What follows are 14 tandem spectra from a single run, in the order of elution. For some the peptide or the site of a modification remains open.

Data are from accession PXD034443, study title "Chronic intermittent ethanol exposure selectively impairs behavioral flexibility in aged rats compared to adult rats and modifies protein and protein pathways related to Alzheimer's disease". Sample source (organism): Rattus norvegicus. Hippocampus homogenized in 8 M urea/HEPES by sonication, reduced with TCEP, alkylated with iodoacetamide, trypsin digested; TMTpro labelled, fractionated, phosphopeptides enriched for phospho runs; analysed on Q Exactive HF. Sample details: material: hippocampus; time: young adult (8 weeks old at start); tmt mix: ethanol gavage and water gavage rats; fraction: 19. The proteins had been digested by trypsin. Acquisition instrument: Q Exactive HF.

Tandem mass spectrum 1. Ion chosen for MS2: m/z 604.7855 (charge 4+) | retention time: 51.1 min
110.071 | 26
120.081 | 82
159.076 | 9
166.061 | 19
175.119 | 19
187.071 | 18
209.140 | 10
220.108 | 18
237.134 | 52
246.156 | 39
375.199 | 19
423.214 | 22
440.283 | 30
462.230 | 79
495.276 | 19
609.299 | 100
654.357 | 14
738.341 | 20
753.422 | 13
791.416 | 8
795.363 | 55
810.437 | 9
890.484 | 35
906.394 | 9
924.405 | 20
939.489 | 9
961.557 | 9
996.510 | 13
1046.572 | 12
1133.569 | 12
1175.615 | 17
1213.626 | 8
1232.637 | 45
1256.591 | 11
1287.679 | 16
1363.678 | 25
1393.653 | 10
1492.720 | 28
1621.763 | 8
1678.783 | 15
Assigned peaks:
y1: 175.119
y2: 246.156
y3: 375.199
y4: 462.230
y5: 609.299
y6: 738.341
y7: 795.363
y8: 924.405
b4: 890.484
b5++: 495.276
b6: 1046.572
b7: 1175.615
b8: 1232.637
b9: 1363.678
b10: 1492.720
b11: 1621.763
b12: 1678.783
y8-H2O: 906.394
internal GE-CO: 159.076
internal GE: 187.071
immonium H: 110.071
immonium F: 120.081
Rank 1: [+304.2071]-VHWYVGEGMEEGEFSEAR
Assignment confidence: secure, 99%

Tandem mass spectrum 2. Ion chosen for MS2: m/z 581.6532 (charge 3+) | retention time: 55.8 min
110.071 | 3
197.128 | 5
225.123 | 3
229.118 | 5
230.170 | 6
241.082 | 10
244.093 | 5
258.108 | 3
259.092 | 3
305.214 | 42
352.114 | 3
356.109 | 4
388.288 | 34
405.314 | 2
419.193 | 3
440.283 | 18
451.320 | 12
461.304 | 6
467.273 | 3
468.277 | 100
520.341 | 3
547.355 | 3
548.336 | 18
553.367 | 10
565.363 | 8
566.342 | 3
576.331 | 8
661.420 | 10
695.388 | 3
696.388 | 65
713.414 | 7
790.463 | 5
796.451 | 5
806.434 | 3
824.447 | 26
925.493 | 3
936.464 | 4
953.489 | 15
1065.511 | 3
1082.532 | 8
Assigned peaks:
y1: 451.320
y2: 548.336
y3: 661.420
y4: 790.463
b1: 468.277
b3: 696.388
b4: 824.447
b5: 953.489
b6: 1082.532
b4-H2O: 806.434
b5-NH3: 936.464
b6-NH3: 1065.511
a1: 440.283
a2: 553.367
a4: 796.451
a5: 925.493
internal ID: 229.118
internal EE-H2O: 241.082
internal DQ: 244.093
internal QE: 258.108
internal EE: 259.092
intact tag: 305.214
Rank 1: [+304.2071]-YIDQEELN[-17.0265]K[+304.2071]
Assignment confidence: uncertain, 55%

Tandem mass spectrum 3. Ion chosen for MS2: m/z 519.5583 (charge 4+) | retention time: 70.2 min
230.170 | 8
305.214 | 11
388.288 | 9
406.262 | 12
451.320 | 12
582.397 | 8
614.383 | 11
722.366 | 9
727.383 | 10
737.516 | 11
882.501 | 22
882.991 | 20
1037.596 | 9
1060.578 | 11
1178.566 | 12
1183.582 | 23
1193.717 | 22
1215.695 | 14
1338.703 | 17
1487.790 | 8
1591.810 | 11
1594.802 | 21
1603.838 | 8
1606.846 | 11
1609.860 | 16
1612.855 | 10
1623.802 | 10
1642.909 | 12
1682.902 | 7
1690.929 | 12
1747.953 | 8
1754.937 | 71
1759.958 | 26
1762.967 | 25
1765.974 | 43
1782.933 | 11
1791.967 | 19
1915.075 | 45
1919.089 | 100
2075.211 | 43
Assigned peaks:
y1: 451.320
y2: 614.383
y8: 1338.703
b1: 737.516
b5: 1215.695
p: 2075.211
intact tag: 305.214
Rank 1: [+304.2071]-K[+304.2071]PFPDFVYK[+304.2071], carrying a sodium ion in place of a proton (+21.982 Da) at an undetermined site
Assignment confidence: uncertain, 40%

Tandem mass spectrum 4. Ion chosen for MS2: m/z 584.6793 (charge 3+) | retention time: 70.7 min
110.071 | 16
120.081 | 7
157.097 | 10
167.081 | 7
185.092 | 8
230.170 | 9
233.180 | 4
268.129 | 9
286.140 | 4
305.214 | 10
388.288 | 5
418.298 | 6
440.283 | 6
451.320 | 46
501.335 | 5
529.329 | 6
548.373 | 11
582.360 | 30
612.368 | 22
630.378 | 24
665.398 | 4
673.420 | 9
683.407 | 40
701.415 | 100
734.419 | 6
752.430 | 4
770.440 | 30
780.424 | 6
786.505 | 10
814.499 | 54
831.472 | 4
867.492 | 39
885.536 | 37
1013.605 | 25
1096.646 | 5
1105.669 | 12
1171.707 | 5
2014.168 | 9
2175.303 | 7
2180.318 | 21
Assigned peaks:
y1: 451.320
y2: 582.360
y3: 683.407
y4: 770.440
y5: 867.492
b2: 529.329
b3: 630.378
b4: 701.415
b5: 814.499
b6: 885.536
y3-H2O: 665.398
y4-H2O: 752.430
b3-H2O: 612.368
a2: 501.335
a4: 673.420
a5: 786.505
internal PS-CO: 157.097
internal PS-H2O: 167.081
internal PS: 185.092
internal PST-H2O: 268.129
internal PST: 286.140
intact tag: 305.214
Rank 1: [+304.2071]-E[-18.0106]ITALAPSTMK[+304.2071]
Assignment confidence: favoured, 70%
Next best: [+304.2071]-EIT[-18.0106]ALAPSTMK[+304.2071] (outside chance, 15%)
Localization is not certain.

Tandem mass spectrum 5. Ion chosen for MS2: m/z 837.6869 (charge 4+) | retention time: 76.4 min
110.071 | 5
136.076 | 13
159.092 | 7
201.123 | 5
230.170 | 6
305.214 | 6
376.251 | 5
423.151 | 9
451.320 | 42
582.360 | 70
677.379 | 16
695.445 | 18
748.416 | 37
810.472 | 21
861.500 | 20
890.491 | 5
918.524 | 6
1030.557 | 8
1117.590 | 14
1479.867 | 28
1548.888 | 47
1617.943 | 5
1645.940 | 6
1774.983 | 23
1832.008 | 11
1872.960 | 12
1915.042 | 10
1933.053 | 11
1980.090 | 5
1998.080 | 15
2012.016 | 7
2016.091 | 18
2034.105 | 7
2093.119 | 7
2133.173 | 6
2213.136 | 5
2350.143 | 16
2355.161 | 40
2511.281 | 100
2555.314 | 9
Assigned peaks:
y1: 451.320
y2: 582.360
y3: 695.445
y4: 810.472
y6: 1030.557
y7: 1117.590
b1: 376.251
b4: 677.379
b5: 748.416
b6: 861.500
b7: 918.524
b9: 1479.867
b12: 1872.960
b10-H3PO4: 1548.888
b11-H3PO4: 1645.940
b12-H3PO4: 1774.983
b13-H3PO4: 1832.008
b14-H3PO4: 1933.053
b15-H3PO4: 2034.105
b16-H3PO4: 2133.173
b16-H2O: 2213.136
b20-H3PO4: 2555.314
internal TV: 201.123
internal SGYD: 423.151
immonium Y: 136.076
intact tag: 305.214
Rank 1: [+304.2071]-AATEALGEK[+304.2071]S[+79.9663]PEGTTVSGYDIMK[+304.2071]
Assignment confidence: probable, 95%

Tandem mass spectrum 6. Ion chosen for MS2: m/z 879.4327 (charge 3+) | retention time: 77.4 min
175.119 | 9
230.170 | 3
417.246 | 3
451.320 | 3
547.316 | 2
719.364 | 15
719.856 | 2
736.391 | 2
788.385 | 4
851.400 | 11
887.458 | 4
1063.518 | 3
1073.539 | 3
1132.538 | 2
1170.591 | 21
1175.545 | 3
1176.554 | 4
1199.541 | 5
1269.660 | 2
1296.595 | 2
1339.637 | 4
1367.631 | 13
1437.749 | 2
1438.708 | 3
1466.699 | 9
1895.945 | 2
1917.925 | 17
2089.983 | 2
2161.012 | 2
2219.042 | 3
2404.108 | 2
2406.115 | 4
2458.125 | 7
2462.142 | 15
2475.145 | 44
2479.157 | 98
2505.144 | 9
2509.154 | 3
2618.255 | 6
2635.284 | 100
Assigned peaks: no assignments
Rank 1: no peptide assigned

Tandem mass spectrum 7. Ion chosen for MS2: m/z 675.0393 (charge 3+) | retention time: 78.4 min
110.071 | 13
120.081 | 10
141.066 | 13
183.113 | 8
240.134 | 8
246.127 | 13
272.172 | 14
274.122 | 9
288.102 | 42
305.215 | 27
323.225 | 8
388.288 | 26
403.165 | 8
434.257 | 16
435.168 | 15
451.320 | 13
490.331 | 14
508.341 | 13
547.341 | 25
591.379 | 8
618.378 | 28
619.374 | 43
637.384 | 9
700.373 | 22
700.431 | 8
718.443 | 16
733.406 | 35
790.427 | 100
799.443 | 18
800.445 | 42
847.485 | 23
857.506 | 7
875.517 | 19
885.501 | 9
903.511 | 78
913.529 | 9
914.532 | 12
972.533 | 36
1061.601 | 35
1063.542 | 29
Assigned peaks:
y1: 451.320
y2: 508.341
y3: 619.374
y4: 718.443
y5: 847.485
b1: 434.257
b2: 547.341
b3: 618.378
b4: 733.406
b5: 790.427
b6: 903.511
b7: 1063.542
y2-H2O: 490.331
y4-H2O: 700.431
b6-H2O: 885.501
a6: 875.517
internal LC[+57.0215]-CO: 246.127
internal LC[+57.0215]: 274.122
internal C[+57.0215]LE: 403.165
intact tag: 305.215
Rank 1: [+304.2071]-EIADGLC[+57.0215]LEVE[-18.0106]GK[+304.2071]
Assignment confidence: probable, 85%

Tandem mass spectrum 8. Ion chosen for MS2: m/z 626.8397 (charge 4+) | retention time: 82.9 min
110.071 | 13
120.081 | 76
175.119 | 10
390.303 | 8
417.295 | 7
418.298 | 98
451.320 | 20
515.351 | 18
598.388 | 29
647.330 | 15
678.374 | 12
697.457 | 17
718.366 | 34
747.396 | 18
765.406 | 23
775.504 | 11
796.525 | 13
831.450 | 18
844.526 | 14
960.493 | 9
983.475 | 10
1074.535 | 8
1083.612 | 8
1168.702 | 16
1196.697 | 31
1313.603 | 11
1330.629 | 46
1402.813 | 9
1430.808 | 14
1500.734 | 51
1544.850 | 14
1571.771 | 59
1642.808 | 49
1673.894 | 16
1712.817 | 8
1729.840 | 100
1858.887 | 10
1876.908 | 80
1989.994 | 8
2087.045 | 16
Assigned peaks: no assignments
Rank 1: not identified

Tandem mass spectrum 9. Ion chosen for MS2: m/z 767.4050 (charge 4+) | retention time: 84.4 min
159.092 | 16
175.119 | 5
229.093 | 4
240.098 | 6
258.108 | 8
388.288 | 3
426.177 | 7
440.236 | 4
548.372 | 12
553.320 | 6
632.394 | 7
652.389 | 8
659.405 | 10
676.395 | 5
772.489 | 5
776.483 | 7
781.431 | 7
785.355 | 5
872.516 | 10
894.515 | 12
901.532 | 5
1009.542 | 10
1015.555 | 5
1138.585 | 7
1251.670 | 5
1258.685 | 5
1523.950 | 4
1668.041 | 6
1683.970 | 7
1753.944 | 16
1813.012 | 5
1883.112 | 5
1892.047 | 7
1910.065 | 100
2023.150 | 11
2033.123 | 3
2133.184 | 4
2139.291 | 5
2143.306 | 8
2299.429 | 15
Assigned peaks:
y1: 175.119
y3: 440.236
y4: 553.320
y5: 652.389
y6: 781.431
y7: 894.515
y8: 1009.542
y9: 1138.585
y10: 1251.670
y11: 1683.970
y12: 1813.012
y13: 1910.065
y14: 2023.150
b2: 258.108
b6: 785.355
y13-H2O: 1892.047
y15-H2O: 2133.184
b2-H2O: 240.098
b3-H2O: 426.177
internal NN: 229.093
internal PEK[+304.2071]: 659.405
internal IPEK[+304.2071]: 772.489
internal PEK[+304.2071]LE: 901.532
immonium W: 159.092
Rank 1: EQWLNNMQIPEK[+304.2071]LEDLEVIQHR
Assignment confidence: secure, 99%

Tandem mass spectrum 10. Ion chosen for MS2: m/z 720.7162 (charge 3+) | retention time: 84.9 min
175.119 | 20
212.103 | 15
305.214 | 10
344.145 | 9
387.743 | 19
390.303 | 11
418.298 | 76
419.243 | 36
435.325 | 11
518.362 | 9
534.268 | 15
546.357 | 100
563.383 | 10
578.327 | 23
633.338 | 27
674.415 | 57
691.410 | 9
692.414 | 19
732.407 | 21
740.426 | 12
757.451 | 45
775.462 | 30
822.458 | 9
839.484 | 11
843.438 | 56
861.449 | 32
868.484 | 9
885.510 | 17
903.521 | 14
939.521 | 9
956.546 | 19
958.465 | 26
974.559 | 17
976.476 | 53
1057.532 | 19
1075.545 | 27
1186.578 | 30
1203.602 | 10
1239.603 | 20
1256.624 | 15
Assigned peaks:
y1: 175.119
y3: 419.243
y4: 534.268
y5: 633.338
y6: 732.407
y7: 861.449
y8: 976.476
y9: 1075.545
y10: 1186.578
b1: 418.298
b2: 546.357
b3: 674.415
b4: 775.462
b5: 903.521
b6: 974.559
y7-H2O: 843.438
y8-H2O: 958.465
y9-H2O: 1057.532
y11-H2O: 1239.603
b4-H2O: 757.451
b5-H2O: 885.510
b6-H2O: 956.546
a1: 390.303
a2: 518.362
internal VDE: 344.145
intact tag: 305.214
Rank 1: [+304.2071]-LQQTQAQ[-17.0265]VDEVVDIMR
Assignment confidence: favoured, 75%

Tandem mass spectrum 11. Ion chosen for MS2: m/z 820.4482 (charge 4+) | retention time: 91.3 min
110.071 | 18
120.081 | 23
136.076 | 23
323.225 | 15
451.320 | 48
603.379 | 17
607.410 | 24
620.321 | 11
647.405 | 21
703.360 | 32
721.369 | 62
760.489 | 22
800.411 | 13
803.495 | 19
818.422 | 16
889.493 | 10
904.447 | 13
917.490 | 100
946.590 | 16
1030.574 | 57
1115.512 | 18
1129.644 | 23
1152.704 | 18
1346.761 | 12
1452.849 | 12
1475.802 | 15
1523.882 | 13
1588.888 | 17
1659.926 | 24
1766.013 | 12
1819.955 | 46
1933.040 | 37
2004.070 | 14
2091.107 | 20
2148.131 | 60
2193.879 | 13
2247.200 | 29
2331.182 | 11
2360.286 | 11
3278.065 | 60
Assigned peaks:
y1: 451.320
y3: 607.410
y6: 946.590
y9: 1346.761
y10: 1475.802
y11: 1588.888
y12: 1659.926
y13: 1819.955
y14: 1933.040
y15: 2004.070
y16: 2091.107
y17: 2148.131
y18: 2247.200
y19: 2360.286
b3: 620.321
b4: 721.369
b5: 818.422
b6: 917.490
b7: 1030.574
b8: 1129.644
b19: 2331.182
b4-H2O: 703.360
b5-H2O: 800.411
a6: 889.493
Rank 1: [+304.2071]-GEETPVIVGSALC[+57.0215]ALEQ[+0.9840]RDPELGVK[+304.2071] selected as M+2
Assignment confidence: probable, 90%

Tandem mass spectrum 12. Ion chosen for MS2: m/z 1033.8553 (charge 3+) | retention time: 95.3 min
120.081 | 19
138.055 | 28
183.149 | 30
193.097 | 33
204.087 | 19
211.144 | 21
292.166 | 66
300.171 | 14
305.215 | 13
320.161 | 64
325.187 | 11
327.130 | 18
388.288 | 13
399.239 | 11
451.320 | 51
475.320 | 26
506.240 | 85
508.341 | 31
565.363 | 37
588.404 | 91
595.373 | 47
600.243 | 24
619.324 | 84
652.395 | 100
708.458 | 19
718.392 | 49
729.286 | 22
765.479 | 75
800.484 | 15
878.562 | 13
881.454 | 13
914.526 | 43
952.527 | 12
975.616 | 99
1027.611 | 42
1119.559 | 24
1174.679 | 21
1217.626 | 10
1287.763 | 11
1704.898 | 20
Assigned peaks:
y1: 451.320
y2: 508.341
y3: 595.373
y4: 708.458
y6: 952.527
b2: 475.320
b3: 588.404
b5: 800.484
b6: 914.526
b7: 1027.611
b8: 1174.679
b9: 1287.763
internal PN[+0.9840]N: 327.130
immonium F: 120.081
intact tag: 305.215
Rank 1: [+304.2071]-GIIPN[+0.9840]NLFLQDEDEDEDELSGK[+304.2071]
Assignment confidence: probable, 95%

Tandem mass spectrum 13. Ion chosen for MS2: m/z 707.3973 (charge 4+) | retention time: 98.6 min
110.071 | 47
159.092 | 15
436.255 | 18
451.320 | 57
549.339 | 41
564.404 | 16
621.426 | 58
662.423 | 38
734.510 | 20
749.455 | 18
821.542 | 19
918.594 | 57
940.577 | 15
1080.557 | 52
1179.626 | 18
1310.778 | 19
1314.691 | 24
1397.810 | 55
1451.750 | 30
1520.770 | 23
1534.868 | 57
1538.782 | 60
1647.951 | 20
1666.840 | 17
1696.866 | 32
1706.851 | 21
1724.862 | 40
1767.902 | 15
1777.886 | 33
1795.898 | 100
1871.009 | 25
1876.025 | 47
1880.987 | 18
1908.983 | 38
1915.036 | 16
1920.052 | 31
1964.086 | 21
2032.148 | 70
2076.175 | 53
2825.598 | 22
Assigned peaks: no assignments
Rank 1: no confident match

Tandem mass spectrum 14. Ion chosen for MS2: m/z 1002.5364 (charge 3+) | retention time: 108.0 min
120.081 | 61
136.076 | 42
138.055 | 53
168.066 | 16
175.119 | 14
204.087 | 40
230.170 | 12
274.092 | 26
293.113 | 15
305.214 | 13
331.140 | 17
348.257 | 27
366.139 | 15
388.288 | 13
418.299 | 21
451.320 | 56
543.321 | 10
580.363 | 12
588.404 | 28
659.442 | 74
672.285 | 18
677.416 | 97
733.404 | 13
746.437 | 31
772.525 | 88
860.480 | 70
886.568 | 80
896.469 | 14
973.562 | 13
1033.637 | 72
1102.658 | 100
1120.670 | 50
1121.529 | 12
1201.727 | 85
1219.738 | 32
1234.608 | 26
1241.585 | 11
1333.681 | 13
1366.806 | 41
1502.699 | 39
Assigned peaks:
y1: 451.320
y2: 580.363
y3: 677.416
b1: 418.299
b3: 588.404
b4: 659.442
b5: 772.525
b6: 886.568
b7: 1033.637
b8: 1120.670
b9: 1219.738
b10: 1366.806
y4-H3PO4: 746.437
y5-H3PO4: 860.480
y6-H3PO4: 973.562
b8-H2O: 1102.658
b9-H2O: 1201.727
internal YE: 293.113
immonium F: 120.081
immonium Y: 136.076
intact tag: 305.214
Rank 1: [+304.2071]-LGLALNFSVFYYEILNS[+79.9663]PEK[+304.2071]
Assignment confidence: secure, 99%